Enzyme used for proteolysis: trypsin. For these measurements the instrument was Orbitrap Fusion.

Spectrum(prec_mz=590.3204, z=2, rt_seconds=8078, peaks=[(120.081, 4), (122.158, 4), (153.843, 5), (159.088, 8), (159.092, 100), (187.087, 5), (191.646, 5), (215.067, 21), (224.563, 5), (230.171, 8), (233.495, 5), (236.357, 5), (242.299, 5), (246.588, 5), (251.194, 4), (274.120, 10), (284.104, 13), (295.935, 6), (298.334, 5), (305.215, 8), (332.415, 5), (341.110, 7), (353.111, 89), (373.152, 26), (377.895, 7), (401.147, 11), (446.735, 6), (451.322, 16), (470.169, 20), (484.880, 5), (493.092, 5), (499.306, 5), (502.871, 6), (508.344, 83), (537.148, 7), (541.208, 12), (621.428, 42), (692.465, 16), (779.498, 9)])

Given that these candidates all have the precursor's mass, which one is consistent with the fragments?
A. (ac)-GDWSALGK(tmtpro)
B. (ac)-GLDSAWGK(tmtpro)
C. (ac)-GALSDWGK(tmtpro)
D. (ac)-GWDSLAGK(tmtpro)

It's A: (ac)-GDWSALGK(tmtpro). Matched ions (b and y): 7 for A, 2 for B, 2 for C and 5 for D.

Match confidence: almost certain
Interpreted peaks: imm(W) (159.092), b2 (215.067), int WS (274.120), tag ion (305.215), a3 (373.152), b3 (401.147), y1 (451.322), b4-H2O (470.169), y2 (508.344), b5-H2O (541.208), y3 (621.428), y4 (692.465), y5 (779.498)